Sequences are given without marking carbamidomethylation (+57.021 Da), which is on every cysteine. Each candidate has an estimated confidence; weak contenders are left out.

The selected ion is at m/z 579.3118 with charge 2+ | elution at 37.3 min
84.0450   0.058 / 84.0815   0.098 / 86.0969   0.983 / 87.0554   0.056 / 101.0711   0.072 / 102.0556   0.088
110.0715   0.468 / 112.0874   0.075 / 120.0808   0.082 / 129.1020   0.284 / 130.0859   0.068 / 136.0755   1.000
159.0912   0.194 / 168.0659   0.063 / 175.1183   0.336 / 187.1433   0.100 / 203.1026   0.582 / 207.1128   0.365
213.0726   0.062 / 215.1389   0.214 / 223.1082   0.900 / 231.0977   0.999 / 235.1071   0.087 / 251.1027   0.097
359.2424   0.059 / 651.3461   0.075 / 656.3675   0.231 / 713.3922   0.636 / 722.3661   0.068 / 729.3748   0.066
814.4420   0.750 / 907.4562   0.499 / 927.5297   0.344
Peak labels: 175.1183 -> y1+; 359.2424 -> y3+; 656.3675 -> y6+; 713.3922 -> y7+; 814.4420 -> y8+; 927.5297 -> y9+; 231.0977 -> b2+; 203.1026 -> a2+; 187.1433 -> internal-IT-CO; 215.1389 -> internal-IT; 84.0450 -> imm E-H2O; 86.0969 -> imm L/I; 102.0556 -> imm E; 112.0874 -> imm R-NH3
Leading candidate: TEITGPEALAR - firm, 99%
Elemental formula: C49H84N14O18
Calculated monoisotopic mass: 1156.6088 Da
Explained intensity: 54%
Bond coverage: 6 of 10
Measured neutral mass: 1156.609 Da
Residues the ladder does not order: T1-E2, P6-A8, L9-A10

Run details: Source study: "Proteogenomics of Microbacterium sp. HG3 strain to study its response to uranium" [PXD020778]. Sample from Microbacterium sp. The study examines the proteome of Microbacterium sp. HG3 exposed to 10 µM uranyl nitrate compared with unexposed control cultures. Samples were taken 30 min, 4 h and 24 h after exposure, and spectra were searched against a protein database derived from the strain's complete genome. Experimental condition: strain: HG3. Digestion was done with trypsin. What were the spectra measured on? Q Exactive HF.